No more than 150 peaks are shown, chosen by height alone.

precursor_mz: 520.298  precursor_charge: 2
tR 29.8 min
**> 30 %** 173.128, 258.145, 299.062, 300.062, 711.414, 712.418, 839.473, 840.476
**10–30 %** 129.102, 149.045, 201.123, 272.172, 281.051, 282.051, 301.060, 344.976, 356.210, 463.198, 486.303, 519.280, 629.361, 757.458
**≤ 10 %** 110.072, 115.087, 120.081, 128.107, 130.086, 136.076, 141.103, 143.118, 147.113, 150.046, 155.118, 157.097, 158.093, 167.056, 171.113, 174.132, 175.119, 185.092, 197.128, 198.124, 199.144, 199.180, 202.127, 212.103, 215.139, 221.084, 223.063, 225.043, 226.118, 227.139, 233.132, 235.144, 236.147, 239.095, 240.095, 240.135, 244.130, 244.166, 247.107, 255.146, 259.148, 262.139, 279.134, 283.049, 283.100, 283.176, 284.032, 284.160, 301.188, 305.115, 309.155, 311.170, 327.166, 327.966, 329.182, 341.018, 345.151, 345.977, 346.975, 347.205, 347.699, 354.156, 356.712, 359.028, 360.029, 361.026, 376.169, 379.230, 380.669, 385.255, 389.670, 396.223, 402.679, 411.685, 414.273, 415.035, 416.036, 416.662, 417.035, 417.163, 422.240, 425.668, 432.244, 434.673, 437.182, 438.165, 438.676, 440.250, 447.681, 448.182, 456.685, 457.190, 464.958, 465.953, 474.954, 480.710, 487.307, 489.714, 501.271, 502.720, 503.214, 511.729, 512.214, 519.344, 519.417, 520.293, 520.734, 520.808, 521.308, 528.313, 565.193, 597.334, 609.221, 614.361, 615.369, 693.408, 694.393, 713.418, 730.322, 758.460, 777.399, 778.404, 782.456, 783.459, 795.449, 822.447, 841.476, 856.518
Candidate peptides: {"TVGAPQTLPR": 0.99}
Modifications: none
Formula: C45H78N14O14
Backbone bonds with an ion: 8 of 9
Protein match: Omega-hydroxyceramide transacylase (PNPLA1, Q8N8W4)
Position in protein: 431-440
Taxon: Homo sapiens
Precursor neutral mass: 1038.581 Da
Order not shown by the fragments: T1-V2
Labelled peaks: 173.13 [a(2)] | 711.41 [y(6)] | 839.47 [y(8)] | 840.48 [y(8) iso1] | 712.42 [y(6) iso1] | 258.15 [b(3)] | 201.12 [b(2)] | 129.10 [int VG-CO] | 356.21 [y(6)++] | 486.30 [y(4)] | 272.17 [y(2)] | 226.12 [int PQ] | 174.13 [a(2) iso1] | 356.71 [y(6)++ iso1] | 175.12 [y(1)] | 301.19 [a(4)] | 614.36 [y(5)] | 347.70 [y(6)-NH3++] | 255.15 [y(2)-NH3] | 327.17 [int PQT] | 841.48 [y(8) iso2] | 329.18 [b(4)] | 487.31 [y(4) iso1] | 782.46 [y(7)] | 259.15 [b(3) iso1] | 202.13 [b(2) iso1] | 713.42 [y(6) iso2] | 347.21 [y(6)-H2O++] | 309.16 [int PQT-H2O] | 240.14 [b(3)-H2O] | 385.26 [y(3)] | 440.25 [int PQTL] | 311.17 [b(4)-H2O] | 157.10 [int VG] | 158.09 [y(1)-NH3] | 694.39 [y(6)-NH3] | 822.45 [y(8)-NH3] | 597.33 [y(5)-NH3] | 783.46 [y(7) iso1] | 198.12 [int PQ-CO] | 693.41 [y(6)-H2O] | 615.37 [y(5) iso1] | 215.14 [int TL] | 197.13 [int TL-H2O]

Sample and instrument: The sample originates from Homo sapiens. Precursor fragmentation: HCD.